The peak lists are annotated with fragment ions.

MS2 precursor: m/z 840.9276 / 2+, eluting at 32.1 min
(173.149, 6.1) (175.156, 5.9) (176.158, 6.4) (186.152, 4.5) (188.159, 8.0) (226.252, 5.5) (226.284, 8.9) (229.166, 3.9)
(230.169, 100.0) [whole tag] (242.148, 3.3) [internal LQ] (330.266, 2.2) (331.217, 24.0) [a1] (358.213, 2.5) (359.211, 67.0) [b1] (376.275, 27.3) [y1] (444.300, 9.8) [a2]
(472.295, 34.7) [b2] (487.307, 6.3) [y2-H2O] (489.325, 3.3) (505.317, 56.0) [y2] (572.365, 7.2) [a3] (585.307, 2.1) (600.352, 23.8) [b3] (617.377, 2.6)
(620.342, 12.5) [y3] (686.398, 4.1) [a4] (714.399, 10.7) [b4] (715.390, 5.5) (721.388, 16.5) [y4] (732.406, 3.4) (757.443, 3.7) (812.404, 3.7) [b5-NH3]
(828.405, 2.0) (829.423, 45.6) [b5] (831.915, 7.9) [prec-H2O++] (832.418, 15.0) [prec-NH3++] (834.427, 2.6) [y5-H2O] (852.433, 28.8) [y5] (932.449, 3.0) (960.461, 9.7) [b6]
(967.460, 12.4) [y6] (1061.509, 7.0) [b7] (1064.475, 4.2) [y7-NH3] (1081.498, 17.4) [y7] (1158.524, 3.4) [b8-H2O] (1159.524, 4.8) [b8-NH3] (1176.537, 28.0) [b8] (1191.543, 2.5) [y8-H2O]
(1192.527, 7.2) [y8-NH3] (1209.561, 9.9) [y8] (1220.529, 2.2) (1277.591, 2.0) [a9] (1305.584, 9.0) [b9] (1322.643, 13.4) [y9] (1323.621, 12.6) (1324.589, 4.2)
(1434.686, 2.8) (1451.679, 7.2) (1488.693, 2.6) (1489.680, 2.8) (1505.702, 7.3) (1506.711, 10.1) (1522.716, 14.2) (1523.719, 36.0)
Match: [TMT6plex]-ELQNDMTDEK[TMT6plex]
Posterior probability: 99%
PTMs: a TMT 6/10/11-plex tag on the N-terminus and a TMT 6/10/11-plex tag on K10
Theoretical neutral mass: 1679.8442 Da
Explained intensity: 78%
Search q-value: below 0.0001
Order not fixed by the main ion series: none

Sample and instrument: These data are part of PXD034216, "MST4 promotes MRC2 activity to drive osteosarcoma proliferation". The sample material stems from Homo sapiens. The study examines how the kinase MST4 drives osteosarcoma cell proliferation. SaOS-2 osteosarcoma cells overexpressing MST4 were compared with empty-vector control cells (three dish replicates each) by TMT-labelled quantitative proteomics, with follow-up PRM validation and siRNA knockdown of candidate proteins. Sample details: strain: SaOS-2; material: osteosarcoma cells; tmt mix: MST4 overexpression and empty vector control, three replicates each. The digesting enzyme was trypsin. Fragment spectra were generated by HCD and measured on Orbitrap Fusion.